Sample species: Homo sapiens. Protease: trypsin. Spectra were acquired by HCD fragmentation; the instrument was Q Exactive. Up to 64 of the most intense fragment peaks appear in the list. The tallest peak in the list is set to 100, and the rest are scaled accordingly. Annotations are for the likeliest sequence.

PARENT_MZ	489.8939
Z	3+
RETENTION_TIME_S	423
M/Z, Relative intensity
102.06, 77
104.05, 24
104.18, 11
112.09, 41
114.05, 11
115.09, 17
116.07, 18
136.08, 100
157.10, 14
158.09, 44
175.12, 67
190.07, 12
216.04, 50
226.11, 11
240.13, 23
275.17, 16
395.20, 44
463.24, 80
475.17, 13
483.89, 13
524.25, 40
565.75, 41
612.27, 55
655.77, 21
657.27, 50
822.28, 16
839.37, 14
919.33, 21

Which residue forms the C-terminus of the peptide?
R (arginine).

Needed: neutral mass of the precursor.
A neutral mass of 1466.660 Da follows from (m/z − 1.00728) × 3.

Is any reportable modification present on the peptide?
Yes. What should be reported: a TMT 6/10/11-plex tag on the N-terminus and phosphorylation on Y1.

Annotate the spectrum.
175.12,y(1) +R
395.20,y(3) +GY
524.25,y(4) +E
839.37,y(7) +PSM
565.75,b(7) 2+
158.09,y(1)-NH3
612.27,b(2)-NH3
483.89,precursor-H2O 3+
102.06,imm(E)
104.05,imm(M)
112.09,imm(R-NH3)
136.08,imm(Y)
216.04,imm(Y(ph))

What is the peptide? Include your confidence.
(+229.16)-Y(+79.97)RPSMEGYR
Confidence: 98%

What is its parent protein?
Catenin delta-1 (CTNND1, O60716), residues 241 to 249.

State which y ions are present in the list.
y1, y3, y4 and y7.